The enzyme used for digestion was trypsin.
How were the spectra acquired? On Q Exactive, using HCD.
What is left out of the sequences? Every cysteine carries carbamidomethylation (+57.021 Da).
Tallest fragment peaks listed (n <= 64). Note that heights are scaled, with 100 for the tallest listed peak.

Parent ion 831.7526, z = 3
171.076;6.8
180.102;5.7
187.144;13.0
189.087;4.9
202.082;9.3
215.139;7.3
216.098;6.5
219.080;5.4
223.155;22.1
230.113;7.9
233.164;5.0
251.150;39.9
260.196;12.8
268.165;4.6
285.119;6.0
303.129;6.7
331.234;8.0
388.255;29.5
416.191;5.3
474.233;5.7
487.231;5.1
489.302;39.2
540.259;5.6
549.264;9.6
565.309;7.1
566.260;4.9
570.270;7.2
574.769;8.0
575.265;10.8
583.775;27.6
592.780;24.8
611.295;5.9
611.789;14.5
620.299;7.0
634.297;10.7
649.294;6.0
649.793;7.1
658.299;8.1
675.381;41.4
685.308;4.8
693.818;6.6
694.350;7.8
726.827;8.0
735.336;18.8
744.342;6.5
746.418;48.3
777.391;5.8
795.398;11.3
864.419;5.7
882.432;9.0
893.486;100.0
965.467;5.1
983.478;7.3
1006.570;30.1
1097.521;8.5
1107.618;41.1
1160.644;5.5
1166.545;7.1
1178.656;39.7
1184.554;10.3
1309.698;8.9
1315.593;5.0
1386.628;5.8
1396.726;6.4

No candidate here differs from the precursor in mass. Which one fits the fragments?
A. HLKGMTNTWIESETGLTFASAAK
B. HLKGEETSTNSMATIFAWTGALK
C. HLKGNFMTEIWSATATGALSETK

B; HLKGEETSTNSMATIFAWTGALK.

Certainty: almost certain, 99%
Explained peaks:
- 171.08: internal TS-H2O
- 187.14: internal TI-CO
- 189.09: internal TS
- 202.08: internal NS
- 215.14: internal TI
- 216.10: internal TN
- 219.08: internal SM
- 223.16: a2+
- 230.11: internal TGA
- 251.15: b2+
- 260.20: y2+
- 285.12: internal STN-H2O
- 303.13: internal STN
- 331.23: y3+
- 388.26: y4+
- 416.19: internal AWTG
- 489.30: y5+
- 540.26: b10-H2O++
- 549.26: b10++
- 565.31: b5+
- 583.78: b11-H2O++
- 592.78: b11++
- 649.29: b12-H2O++
- 649.79: b12-NH3++
- 658.30: b12++
- 675.38: y6+
- 685.31: b13-NH3++
- 693.82: b13++
- 694.35: b6+
- 735.34: b14-H2O++
- 744.34: b14++
- 746.42: y7+
- 777.39: b7-H2O+
- 795.40: b7+
- 864.42: b8-H2O+
- 882.43: b8+
- 893.49: y8+
- 965.47: b9-H2O+
- 983.48: b9+
- 1006.57: y9+
- 1097.52: b10+
- 1107.62: y10+
- 1160.64: y11-H2O+
- 1166.55: b11-H2O+
- 1178.66: y11+
- 1184.55: b11+
- 1309.70: y12+
- 1315.59: b12+
- 1386.63: b13+
- 1396.73: y13+